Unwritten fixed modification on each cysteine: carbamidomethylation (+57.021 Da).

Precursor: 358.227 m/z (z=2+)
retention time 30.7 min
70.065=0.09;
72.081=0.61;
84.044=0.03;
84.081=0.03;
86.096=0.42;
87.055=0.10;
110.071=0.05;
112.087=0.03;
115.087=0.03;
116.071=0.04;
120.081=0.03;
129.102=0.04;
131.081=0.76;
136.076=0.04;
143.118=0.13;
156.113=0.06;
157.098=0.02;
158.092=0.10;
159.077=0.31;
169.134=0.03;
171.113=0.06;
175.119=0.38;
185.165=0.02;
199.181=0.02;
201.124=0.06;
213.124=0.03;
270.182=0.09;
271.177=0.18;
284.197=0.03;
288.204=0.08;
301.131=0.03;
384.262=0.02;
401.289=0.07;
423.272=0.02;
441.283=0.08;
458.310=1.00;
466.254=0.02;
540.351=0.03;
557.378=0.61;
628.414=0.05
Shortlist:
  SAVGLLR [99%]
Modified residues: none
Molecular formula: C31H58N10O9
Monoisotopic mass: 714.4388 Da
Explained intensity: 87%
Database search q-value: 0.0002
From protein: Uncharacterized protein (TGME49_309600, A0A125YR84)
Residues: 824-830
Protein's organism: Toxoplasma gondii
Precursor neutral mass: 714.439 Da
Order taken from the database: none
Identified fragments: V immonium = 72.081; L/I immonium = 86.096; R-17 immonium = 112.087; internal-VG-28 = 129.102; a2 = 131.081; internal-AV-28 = 143.118; internal-VG = 157.098; y1-17 = 158.092; b2 = 159.077; internal-AV = 171.113; y1 = 175.119; internal-VGL = 270.182; y2-17 = 271.177; internal-GLL = 284.197; y2 = 288.204; y3-17 = 384.262; y3 = 401.289; y4-17 = 441.283; y4 = 458.310; y5-17 = 540.351; y5 = 557.378; y6 = 628.414

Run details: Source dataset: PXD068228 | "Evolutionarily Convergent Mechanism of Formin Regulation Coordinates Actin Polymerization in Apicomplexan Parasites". In terms of species, the sample is from Toxoplasma gondii ME49. Sample details: strain: ME49; extract: in-gel tryptic digest. enzyme=trypsin. Instrument for these spectra: Orbitrap Eclipse.